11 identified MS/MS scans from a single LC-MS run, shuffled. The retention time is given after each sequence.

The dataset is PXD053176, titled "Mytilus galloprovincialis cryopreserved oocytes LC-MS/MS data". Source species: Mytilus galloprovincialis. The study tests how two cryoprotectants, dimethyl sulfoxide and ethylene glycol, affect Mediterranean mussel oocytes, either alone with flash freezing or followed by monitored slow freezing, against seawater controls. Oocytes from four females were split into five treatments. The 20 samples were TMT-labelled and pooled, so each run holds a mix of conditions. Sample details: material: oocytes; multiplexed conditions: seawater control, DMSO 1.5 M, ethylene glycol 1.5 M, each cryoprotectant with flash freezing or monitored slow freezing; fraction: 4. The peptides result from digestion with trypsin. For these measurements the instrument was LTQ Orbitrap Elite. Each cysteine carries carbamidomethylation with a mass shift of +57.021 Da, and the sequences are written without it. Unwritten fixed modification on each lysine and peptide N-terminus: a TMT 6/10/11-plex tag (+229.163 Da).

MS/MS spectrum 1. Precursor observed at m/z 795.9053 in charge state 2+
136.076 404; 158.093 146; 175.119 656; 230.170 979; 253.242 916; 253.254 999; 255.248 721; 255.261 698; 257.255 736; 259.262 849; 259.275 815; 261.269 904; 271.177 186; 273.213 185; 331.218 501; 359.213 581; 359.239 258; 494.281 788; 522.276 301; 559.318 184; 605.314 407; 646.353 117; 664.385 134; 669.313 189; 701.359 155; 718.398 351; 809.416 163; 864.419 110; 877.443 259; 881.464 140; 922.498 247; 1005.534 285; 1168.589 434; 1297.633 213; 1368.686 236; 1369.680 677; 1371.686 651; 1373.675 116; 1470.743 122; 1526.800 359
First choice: EYM[+15.9949]IYSAEALR
Est. probability: 99%
Ions assigned: 136.08 (immonium Y), 158.09 (y1-NH3), 175.12 (y1), 230.17 (tag ion), 271.18 (y2-NH3), 331.22 (a1), 359.21 (b1), 359.24 (y3), 494.28 (a2), 522.28 (b2), 559.32 (y5), 605.31 (b3-CH4SO), 646.35 (y6), 669.31 (b3), 718.40 (b4-CH4SO), 809.42 (y7), 881.46 (b5-CH4SO), 922.50 (y8), 1005.53 (y9-CH4SO)
RT: 110.4 min

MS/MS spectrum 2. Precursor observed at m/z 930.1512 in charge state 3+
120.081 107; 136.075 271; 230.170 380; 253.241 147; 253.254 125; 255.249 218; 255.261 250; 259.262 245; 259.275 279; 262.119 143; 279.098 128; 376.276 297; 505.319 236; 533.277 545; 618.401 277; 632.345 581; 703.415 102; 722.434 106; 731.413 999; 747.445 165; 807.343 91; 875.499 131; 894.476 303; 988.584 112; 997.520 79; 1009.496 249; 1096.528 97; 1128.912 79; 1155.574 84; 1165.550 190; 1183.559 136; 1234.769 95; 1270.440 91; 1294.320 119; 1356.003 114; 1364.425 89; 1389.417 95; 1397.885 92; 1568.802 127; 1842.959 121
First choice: TSDVVYDSSLENFNLQELEK
Est. probability: 99%
Ions assigned: 120.08 (immonium F), 136.08 (immonium Y), 230.17 (tag ion), 262.12 (internal NF), 279.10 (internal YD), 376.28 (y1), 505.32 (y2), 533.28 (b3), 618.40 (y3), 632.35 (b4), 703.42 (a5), 731.41 (b5), 747.45 (y4), 875.50 (y5), 894.48 (b6), 988.58 (y6), 1009.50 (b7), 1096.53 (b8), 1155.57 (a9), 1165.55 (b9-H2O), 1183.56 (b9)
RT: 167.1 min

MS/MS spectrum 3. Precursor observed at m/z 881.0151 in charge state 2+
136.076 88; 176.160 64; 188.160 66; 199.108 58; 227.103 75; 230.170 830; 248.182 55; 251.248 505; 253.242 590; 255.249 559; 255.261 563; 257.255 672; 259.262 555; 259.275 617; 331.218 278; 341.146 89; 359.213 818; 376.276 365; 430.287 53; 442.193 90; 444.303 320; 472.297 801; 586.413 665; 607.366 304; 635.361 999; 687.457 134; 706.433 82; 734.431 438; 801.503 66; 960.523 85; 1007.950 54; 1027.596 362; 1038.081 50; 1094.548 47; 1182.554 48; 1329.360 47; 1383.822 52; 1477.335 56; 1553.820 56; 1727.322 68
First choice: EIYVPENTPIK
Est. probability: 99%
Ions assigned: 136.08 (immonium Y), 199.11 (internal TP), 227.10 (internal PE), 230.17 (tag ion), 331.22 (a1), 341.15 (internal PEN), 359.21 (b1), 376.28 (y1), 442.19 (internal PENT), 444.30 (a2), 472.30 (b2), 586.41 (y3), 607.37 (a3), 635.36 (b3), 687.46 (y4), 706.43 (a4), 734.43 (b4), 801.50 (y5), 960.52 (b6), 1027.60 (y7)
RT: 120.0 min

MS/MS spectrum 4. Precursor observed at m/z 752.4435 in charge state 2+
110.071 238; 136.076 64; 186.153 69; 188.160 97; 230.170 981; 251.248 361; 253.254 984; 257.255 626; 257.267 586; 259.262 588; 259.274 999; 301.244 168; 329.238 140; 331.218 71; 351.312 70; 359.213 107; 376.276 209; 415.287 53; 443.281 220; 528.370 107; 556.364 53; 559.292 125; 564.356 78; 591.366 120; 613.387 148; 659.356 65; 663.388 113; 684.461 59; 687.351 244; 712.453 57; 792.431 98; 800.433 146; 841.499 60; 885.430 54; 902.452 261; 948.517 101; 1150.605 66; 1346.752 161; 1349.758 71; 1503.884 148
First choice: VNIGVEGTEK
Est. probability: 99%
Ions assigned: 230.17 (tag ion), 301.24 (a1), 329.24 (b1), 376.28 (y1), 415.29 (a2), 443.28 (b2), 528.37 (a3), 556.36 (b3), 613.39 (b4), 663.39 (y4), 684.46 (a5), 712.45 (b5), 792.43 (y5), 841.50 (b6), 948.52 (y7), 1503.88 (precursor)
RT: 96.8 min

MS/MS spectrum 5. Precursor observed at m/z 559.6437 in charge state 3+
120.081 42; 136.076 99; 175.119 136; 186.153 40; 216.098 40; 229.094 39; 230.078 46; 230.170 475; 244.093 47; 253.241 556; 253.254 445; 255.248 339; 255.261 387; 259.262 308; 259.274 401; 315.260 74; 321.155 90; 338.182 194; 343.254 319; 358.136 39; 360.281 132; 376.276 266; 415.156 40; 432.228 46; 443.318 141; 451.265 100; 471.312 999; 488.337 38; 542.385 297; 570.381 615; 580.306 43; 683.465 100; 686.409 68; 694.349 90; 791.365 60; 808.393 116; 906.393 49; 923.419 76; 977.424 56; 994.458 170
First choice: LQVLADNNEIYR
Est. probability: 99%
Ions assigned: 136.08 (immonium Y), 175.12 (y1), 216.10 (internal NE-CO), 229.09 (internal NN), 230.08 (internal DN), 230.17 (tag ion), 244.09 (internal NE), 315.26 (a1), 321.16 (y2-NH3), 338.18 (y2), 343.25 (b1), 358.14 (internal NNE), 415.16 (internal ADNN), 443.32 (a2), 451.27 (y3), 471.31 (b2), 542.39 (a3), 570.38 (b3), 580.31 (y4), 683.47 (b4), 694.35 (y5), 791.37 (y6-NH3), 808.39 (y6), 906.39 (y7-NH3), 923.42 (y7), 977.42 (y8-NH3), 994.46 (y8)
RT: 123.9 min

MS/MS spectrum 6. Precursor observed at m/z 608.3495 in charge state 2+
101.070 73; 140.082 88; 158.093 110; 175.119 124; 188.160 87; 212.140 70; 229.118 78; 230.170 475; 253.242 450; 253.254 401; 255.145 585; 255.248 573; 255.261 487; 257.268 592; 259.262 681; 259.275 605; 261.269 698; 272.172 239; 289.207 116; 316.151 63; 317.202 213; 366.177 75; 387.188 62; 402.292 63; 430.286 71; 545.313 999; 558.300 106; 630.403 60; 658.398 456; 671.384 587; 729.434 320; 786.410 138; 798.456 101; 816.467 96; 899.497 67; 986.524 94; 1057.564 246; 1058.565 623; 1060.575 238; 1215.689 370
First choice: SIDIASQPR
Est. probability: 99%
Ions assigned: 101.07 (immonium Q), 158.09 (y1-NH3), 175.12 (y1), 230.17 (tag ion), 255.15 (y2-NH3), 272.17 (y2), 289.21 (a1), 317.20 (b1), 387.19 (internal DIAS), 402.29 (a2), 430.29 (b2), 545.31 (b3), 558.30 (y5), 630.40 (a4), 658.40 (b4), 671.38 (y6), 729.43 (b5), 786.41 (y7), 798.46 (b6-H2O), 816.47 (b6), 899.50 (y8), 1215.69 (precursor)
RT: 80.3 min

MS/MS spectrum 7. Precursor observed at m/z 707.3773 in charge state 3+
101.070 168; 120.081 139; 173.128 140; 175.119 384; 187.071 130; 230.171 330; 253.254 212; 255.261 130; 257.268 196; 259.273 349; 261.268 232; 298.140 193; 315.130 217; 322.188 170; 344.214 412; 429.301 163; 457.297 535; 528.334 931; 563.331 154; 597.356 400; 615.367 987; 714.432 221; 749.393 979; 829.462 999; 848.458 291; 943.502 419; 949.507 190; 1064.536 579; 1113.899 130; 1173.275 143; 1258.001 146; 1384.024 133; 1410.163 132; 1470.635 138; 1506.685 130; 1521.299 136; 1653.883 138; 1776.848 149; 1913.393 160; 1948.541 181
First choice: NLASVDNLDTVGEQIFR
Est. probability: 99%
Ions assigned: 101.07 (immonium Q), 120.08 (immonium F), 175.12 (y1), 187.07 (internal GE), 230.17 (tag ion), 315.13 (internal GEQ), 322.19 (y2), 344.21 (b1), 429.30 (a2), 457.30 (b2), 528.33 (b3), 563.33 (y4), 597.36 (b4-H2O), 615.37 (b4), 714.43 (b5), 749.39 (y6), 829.46 (b6), 848.46 (y7), 943.50 (b7), 949.51 (y8), 1064.54 (y9)
RT: 161.2 min

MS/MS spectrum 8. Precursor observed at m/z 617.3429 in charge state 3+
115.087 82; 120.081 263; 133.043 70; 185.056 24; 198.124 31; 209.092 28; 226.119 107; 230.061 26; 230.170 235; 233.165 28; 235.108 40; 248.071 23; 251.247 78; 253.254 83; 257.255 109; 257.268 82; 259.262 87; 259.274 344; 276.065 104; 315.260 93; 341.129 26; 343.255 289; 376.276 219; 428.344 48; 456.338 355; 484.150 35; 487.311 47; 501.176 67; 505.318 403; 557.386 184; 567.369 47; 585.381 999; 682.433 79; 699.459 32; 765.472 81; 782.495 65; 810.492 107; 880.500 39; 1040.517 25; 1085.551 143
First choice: LLEPQCDFLEK
Est. probability: 99%
Ions assigned: 120.08 (immonium F), 133.04 (immonium C(cam)), 198.12 (internal PQ-CO), 226.12 (internal PQ), 230.17 (tag ion), 248.07 (internal CD-CO), 276.07 (internal CD), 315.26 (a1), 343.26 (b1), 376.28 (y1), 428.34 (a2), 456.34 (b2), 487.31 (y2-H2O), 501.18 (internal PQCD), 505.32 (y2), 557.39 (a3), 567.37 (b3-H2O), 585.38 (b3), 682.43 (b4), 765.47 (y4), 782.50 (a5), 810.49 (b5), 880.50 (y5), 1085.55 (b7)
RT: 147.0 min

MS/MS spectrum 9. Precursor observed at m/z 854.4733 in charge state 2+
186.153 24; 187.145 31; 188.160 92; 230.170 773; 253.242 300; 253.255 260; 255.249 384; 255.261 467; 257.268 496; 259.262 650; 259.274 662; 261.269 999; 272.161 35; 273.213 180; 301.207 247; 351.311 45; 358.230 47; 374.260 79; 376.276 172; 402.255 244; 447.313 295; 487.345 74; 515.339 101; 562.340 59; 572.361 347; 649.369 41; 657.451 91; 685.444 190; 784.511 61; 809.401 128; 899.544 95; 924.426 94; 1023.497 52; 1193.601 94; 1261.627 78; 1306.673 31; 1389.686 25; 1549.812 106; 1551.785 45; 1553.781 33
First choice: ATLGLVDCSDAK
Est. probability: 99%
Ions assigned: 230.17 (tag ion), 272.16 (internal TLG), 273.21 (a1), 301.21 (b1), 374.26 (a2), 376.28 (y1), 402.26 (b2), 447.31 (y2), 487.35 (a3), 515.34 (b3), 562.34 (y3), 572.36 (b4), 649.37 (y4), 657.45 (a5), 685.44 (b5), 784.51 (b6), 809.40 (y5), 899.54 (b7), 924.43 (y6), 1023.50 (y7), 1193.60 (y9), 1261.63 (b10)
RT: 111.0 min

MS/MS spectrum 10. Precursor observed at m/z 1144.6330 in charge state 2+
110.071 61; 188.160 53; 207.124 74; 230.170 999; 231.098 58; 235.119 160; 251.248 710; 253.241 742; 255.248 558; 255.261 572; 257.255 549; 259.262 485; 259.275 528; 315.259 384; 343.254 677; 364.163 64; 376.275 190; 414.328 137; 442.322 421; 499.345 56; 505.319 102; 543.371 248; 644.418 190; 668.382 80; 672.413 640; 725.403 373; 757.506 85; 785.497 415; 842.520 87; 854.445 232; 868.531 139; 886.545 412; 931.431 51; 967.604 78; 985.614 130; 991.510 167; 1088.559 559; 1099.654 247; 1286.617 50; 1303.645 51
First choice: LVTELTVNTPHEGYEK
Est. probability: 99%
Ions assigned: 110.07 (immonium H), 207.12 (internal PH-CO), 230.17 (tag ion), 231.10 (internal TE), 235.12 (internal PH), 315.26 (a1), 343.25 (b1), 364.16 (internal PHE), 376.28 (y1), 414.33 (a2), 442.32 (b2), 505.32 (y2), 543.37 (b3), 644.42 (a4), 668.38 (y3), 672.41 (b4), 725.40 (y4), 757.51 (a5), 785.50 (b5), 854.45 (y5), 868.53 (b6-H2O), 886.55 (b6), 967.60 (b7-H2O), 985.61 (b7), 991.51 (y6), 1088.56 (y7), 1099.65 (b8), 1286.62 (y9-NH3), 1303.65 (y9)
RT: 115.1 min

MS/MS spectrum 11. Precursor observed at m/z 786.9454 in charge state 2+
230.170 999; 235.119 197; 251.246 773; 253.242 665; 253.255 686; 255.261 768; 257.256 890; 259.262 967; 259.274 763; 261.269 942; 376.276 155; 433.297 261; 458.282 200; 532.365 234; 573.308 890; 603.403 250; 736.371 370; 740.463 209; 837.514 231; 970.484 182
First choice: IDDYPHAVGK
Est. probability: 99%
Ions assigned: 230.17 (tag ion), 376.28 (y1), 433.30 (y2), 458.28 (b2), 532.37 (y3), 573.31 (b3), 603.40 (y4), 736.37 (b4), 740.46 (y5), 837.51 (y6), 970.48 (b6)
RT: 88.6 min